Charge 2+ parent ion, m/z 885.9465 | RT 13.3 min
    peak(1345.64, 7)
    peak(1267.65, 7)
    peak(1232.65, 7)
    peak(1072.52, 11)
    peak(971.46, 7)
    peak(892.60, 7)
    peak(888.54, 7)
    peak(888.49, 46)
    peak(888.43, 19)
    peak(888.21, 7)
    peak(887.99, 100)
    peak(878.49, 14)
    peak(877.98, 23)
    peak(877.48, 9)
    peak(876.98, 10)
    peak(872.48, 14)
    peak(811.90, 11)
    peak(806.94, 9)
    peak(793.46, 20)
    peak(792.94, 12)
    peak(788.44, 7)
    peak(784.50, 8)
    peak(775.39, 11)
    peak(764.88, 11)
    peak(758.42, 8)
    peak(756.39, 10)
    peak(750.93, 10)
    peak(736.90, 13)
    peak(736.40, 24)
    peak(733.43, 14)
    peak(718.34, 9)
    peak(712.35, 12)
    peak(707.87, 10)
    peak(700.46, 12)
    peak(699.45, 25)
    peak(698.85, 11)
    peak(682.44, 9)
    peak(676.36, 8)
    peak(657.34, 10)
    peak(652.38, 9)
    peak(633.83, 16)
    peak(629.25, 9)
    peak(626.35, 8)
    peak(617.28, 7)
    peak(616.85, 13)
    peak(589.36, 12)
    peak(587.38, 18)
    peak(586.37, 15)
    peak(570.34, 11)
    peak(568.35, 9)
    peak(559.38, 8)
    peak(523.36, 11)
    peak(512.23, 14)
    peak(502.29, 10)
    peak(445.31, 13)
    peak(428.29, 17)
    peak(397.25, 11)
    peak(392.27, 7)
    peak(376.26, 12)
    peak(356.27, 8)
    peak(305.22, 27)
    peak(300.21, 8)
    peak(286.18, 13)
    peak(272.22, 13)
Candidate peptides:
1. WLK(cam)TITSEESYAASK, medium, 70%
Observed mass: 1769.878 Da
Fragment annotation:
m/z 305.22: y3
m/z 376.26: y4
m/z 626.35: y6
m/z 971.46: y9
m/z 1072.52: y10
m/z 736.40: y13^2
m/z 792.94: y14^2
m/z 300.21: b2
m/z 586.37: b4
m/z 699.45: b5
m/z 1232.65: b10
m/z 568.35: b4-H2O
m/z 682.44: b5-NH3
m/z 272.22: a2
m/z 876.98: p-H2O^2
m/z 700.46: b5 13C

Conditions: Sample species: Saccharomyces cerevisiae. The sample: strain: BY4741; material: isolated vacuoles; genotype: vps35 deletion; time: stationary phase. Cleavage enzyme: trypsin. Low-resolution MS/MS; allow 0.5 m/z on fragment masses.